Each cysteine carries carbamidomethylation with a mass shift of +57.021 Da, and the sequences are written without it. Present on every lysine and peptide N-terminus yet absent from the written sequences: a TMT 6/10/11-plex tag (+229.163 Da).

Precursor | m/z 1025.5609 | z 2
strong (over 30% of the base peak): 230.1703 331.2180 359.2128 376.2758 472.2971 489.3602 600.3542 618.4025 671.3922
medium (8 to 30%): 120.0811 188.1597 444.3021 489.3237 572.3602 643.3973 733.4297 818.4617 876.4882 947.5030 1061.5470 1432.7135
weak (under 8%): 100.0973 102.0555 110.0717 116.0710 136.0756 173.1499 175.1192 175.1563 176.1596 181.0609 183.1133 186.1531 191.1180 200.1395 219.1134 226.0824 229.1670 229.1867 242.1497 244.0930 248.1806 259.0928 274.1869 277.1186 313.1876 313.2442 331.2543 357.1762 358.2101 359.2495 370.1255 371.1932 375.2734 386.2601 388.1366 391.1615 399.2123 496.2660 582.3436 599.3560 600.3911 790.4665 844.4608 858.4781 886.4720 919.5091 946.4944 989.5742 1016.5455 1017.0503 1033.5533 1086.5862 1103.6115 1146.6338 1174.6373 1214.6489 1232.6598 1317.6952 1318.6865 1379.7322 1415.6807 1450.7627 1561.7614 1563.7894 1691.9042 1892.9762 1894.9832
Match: ELQAFENIE(+14.02)DEIK
Confidence in the match: 90%
Monoisotopic mass: 2049.1036 Da
Observed mass: 2049.107 Da
Residues whose order the peaks leave open: none
Marked peaks: 102.0555 is immonium E, 120.0811 is immonium F, 191.1180 is internal-AF-CO, 219.1134 is internal-AF, 226.0824 is internal-EN-H2O, 230.1703 is intact tag, 242.1497 is internal-LQ, 244.0930 is internal-EN, 259.0928 is internal-E(+14.02)D, 277.1186 is internal-FE, 313.1876 is internal-LQA, 331.2180 is a1, 357.1762 is internal-ENI, 359.2128 is b1, 359.2495 is y1-NH3, 370.1255 is internal-E(+14.02)DE-H2O, 371.1932 is internal-NIE(+14.02), 376.2758 is y1, 388.1366 is internal-E(+14.02)DE, 391.1615 is internal-FEN, 444.3021 is a2, 472.2971 is b2, 489.3602 is y2, 572.3602 is a3, 582.3436 is b3-H2O, 600.3542 is b3, 600.3911 is y3-H2O, 618.4025 is y3, 643.3973 is a4, 671.3922 is b4, 733.4297 is y4, 790.4665 is a5, 818.4617 is b5, 858.4781 is y5-H2O, 876.4882 is y5, 919.5091 is a6, 947.5030 is b6, 989.5742 is y6, 1016.5455 is parent-H2O++, 1017.0503 is parent-NH3++, 1033.5533 is a7, 1061.5470 is b7, 1086.5862 is y7-NH3, 1103.6115 is y7, 1146.6338 is a8, 1174.6373 is b8, 1214.6489 is y8-H2O, 1232.6598 is y8, 1317.6952 is b9, 1379.7322 is y9, 1415.6807 is b10-NH3, 1432.7135 is b10, 1450.7627 is y10, 1561.7614 is b11, 1691.9042 is y12

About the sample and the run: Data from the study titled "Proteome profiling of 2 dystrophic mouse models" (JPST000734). The sample material stems from Mus musculus. Experimental condition: strain: C57BL/6 background; material: tibialis anterior muscle; health: mixed: healthy and Duchenne muscular dystrophy models; multiplexed genotypes: wild type, mdx, mdx52 (3 mice each); fraction: IEF fraction 21. Proteolysis was carried out with trypsin. Instrument: Q Exactive; fragmentation: HCD.